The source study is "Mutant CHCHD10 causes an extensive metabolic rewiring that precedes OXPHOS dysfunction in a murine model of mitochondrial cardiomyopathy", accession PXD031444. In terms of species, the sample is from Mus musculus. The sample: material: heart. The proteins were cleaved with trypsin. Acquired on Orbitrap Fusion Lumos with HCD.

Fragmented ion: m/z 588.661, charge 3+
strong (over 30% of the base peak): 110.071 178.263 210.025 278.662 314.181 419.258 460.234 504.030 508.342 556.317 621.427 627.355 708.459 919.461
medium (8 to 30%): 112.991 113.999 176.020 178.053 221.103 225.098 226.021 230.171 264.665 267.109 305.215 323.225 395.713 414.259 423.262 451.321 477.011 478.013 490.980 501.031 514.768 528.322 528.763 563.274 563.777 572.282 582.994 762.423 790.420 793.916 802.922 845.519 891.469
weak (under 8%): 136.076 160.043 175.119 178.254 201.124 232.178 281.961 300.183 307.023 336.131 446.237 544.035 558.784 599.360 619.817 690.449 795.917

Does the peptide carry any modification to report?
Yes, the following: a TMTpro tag on the N-terminus and a TMTpro tag on K10.

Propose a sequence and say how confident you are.
[TMTpro]-NHAYEHSLGK[TMTpro]
P(correct): 99%

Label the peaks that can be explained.
- Imm-H, 110.071
- Imm-Y, 136.076
- internal SL, 201.124
- internal HS, 225.098
- internal EH, 267.109
- b2++, 278.662
- cleaved tag, 305.215
- b3++, 314.181
- b4++, 395.713
- y5-H2O++, 414.259
- b1, 419.258
- y5++, 423.262
- y1, 451.321
- b5++, 460.234
- y2, 508.342
- a2, 528.322
- b6++, 528.763
- b2, 556.317
- b7-H2O++, 563.274
- b7-H2O++ 13C, 563.777
- b7++, 572.282
- a3, 599.360
- b8-H2O++, 619.817
- y3, 621.427
- b3, 627.355
- y4-H2O, 690.449
- y4, 708.459
- a4, 762.423
- b4, 790.420
- y5, 845.519
- a5, 891.469
- b5, 919.461

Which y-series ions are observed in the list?
y1, y2, y3, y4 and y5.